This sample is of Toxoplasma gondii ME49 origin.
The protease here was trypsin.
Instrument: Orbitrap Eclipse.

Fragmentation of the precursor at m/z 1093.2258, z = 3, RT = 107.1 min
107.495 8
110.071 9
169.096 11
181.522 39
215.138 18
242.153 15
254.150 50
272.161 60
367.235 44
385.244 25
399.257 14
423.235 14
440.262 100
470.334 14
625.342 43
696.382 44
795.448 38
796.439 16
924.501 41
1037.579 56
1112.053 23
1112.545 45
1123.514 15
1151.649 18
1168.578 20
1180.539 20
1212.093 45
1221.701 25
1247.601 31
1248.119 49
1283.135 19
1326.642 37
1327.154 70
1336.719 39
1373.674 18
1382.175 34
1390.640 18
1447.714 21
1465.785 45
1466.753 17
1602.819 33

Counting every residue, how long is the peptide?
31 residues in total.

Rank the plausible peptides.
AVTLLQSAASIYDDNLHEDAILEVAGQPPAR
How sure: confident
Competing matches: none found

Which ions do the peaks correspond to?
440.262 -> y4+; 625.342 -> y6+; 696.382 -> y7+; 795.448 -> y8+; 924.501 -> y9+; 1037.579 -> y10+; 1221.701 -> y12+; 1336.719 -> y13+; 1465.785 -> y14+; 1602.819 -> y15+; 1112.053 -> y20++; 1168.578 -> y21++; 1212.093 -> y22++; 1247.601 -> y23++; 1283.135 -> y24++; 1326.642 -> y25++; 272.161 -> b3+; 385.244 -> b4+; 1327.154 -> b25++; 423.235 -> y4-NH3+; 1382.175 -> y26-NH3++; 254.150 -> b3-H2O+; 367.235 -> b4-H2O+; 1112.545 -> b21-NH3++; 169.096 -> int. PA; 215.138 -> int. TL; 242.153 -> int. LQ; 110.071 -> imm. H

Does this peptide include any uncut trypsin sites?
No missed sites.

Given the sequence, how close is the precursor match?
By calculation the m/z is 1093.2282, which means an error of -2.2 ppm.

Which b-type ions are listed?
b3, b4 and b25.

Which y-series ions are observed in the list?
y4, y6, y7, y8, y9, y10, y12, y13, y14, y15, y20, y21, y22, y23, y24 and y25.